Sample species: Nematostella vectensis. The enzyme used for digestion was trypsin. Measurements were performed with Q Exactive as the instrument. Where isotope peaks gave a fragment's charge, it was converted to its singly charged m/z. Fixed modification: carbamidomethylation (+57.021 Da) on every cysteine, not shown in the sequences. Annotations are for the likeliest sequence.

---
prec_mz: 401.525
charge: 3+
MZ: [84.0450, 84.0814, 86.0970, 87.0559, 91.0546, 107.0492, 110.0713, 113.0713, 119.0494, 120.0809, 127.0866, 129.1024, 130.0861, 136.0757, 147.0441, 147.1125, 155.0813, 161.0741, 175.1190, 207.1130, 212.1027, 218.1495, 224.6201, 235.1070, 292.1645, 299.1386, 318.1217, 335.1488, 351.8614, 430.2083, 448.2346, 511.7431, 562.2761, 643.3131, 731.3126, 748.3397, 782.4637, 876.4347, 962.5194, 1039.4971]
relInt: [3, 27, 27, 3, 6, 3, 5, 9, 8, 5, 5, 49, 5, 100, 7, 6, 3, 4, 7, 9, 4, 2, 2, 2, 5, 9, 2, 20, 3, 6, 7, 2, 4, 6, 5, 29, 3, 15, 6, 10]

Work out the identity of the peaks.
175.1190: y1 +R
335.1488: y2 +C
448.2346: y3 +I
224.6201: y3 2+
562.2761: y4 +N
748.3397: y6 +GE
876.4347: y7 +K
1039.4971: y8 +Y
318.1217: y2-NH3
731.3126: y6-NH3
430.2083: y7-NH3 2+
511.7431: y8-NH3 2+
299.1386: a2
292.1645: internal-YK
84.0450: imm E-H2O
84.0814: imm K-NH3
86.0970: imm L/I
87.0559: imm N
136.0757: imm Y

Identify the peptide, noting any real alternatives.
  YYKGENICR, almost certain, 99%

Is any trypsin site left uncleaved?
1 found, after K3.

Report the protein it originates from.
SCP domain-containing protein (NEMVEDRAFT_v1g233975, A7RH92), residues 265 to 273.

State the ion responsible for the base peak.
That's imm Y at m/z 136.0757, in other words the immonium ion of tyrosine.